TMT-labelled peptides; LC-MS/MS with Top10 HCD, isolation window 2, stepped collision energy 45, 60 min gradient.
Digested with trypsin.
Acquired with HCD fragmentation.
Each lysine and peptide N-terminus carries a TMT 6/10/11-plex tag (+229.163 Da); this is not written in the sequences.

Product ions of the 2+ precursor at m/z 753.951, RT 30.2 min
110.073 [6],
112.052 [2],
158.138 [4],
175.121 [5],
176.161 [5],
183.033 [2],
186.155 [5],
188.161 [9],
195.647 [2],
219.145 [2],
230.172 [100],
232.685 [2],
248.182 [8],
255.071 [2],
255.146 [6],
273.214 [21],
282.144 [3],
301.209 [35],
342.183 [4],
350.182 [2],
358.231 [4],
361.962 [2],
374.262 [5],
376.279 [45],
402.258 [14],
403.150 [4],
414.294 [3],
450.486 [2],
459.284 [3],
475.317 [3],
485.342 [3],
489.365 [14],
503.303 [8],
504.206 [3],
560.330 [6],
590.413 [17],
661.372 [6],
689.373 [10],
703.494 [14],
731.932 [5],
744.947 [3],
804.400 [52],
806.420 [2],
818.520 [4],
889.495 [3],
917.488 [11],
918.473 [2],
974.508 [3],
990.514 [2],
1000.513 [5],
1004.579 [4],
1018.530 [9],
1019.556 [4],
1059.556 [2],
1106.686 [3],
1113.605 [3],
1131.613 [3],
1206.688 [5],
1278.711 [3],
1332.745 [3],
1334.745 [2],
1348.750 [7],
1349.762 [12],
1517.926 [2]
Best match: ATTGEDITIK
How sure: 0.99
Modified residues: only the fixed ones
Molecular formula: C60[13C]8H117N13[15N]2O22
Bond coverage: 9 of 9
Measured neutral mass: 1505.887 Da
Residues the ladder does not order: none
Peak assignments: 230.172 -> intact tag; 804.400 -> b(6); 376.279 -> y(1); 301.209 -> b(1); 273.214 -> a(1); 590.413 -> y(3); 703.494 -> y(4); 489.365 -> y(2); 402.258 -> b(2); 917.488 -> b(7); 689.373 -> b(5); 1018.530 -> b(8); 503.303 -> b(3); 560.330 -> b(4); 661.372 -> a(5); 1206.688 -> y(9); 1000.513 -> b(8)-18; 374.262 -> a(2); 818.520 -> y(5); 403.150 -> TGED internal; 1004.579 -> y(7); 744.947 -> prec-18^2+; 1113.605 -> b(9)-18; 889.495 -> a(7); 1131.613 -> b(9); 475.317 -> a(3)